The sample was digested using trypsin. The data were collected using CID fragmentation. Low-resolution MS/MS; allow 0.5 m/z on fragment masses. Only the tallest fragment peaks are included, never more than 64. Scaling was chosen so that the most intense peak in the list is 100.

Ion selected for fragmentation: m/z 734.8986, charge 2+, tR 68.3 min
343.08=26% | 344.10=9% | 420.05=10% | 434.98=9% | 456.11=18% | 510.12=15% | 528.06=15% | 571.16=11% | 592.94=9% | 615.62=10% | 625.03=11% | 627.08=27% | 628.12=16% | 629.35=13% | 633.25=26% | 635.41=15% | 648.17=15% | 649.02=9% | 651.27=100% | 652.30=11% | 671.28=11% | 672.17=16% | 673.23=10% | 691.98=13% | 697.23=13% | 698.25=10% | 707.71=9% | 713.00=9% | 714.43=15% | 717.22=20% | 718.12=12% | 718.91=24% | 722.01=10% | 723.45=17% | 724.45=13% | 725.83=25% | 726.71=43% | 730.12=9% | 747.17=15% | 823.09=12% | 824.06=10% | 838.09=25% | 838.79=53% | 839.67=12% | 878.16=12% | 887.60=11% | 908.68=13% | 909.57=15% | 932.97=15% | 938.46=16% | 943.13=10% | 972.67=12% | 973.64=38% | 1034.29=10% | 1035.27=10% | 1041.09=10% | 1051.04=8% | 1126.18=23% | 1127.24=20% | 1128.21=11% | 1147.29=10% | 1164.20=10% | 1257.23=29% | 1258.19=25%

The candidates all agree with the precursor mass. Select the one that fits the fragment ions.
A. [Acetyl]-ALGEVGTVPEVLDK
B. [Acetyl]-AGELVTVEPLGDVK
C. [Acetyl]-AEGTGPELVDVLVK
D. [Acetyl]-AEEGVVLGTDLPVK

Best fit: D
Ion types: b and y; matched: 1 for A, 2 for B, 1 for C and 8 for D.

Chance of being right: 98%
Explained peaks: {"y3": 343.08, "y4": 456.11, "y5": 571.16, "y6": 672.17, "b5": 528.06, "b6": 627.08, "b5-H2O": 510.12, "p-H2O++": 725.83, "p-NH3++": 726.71}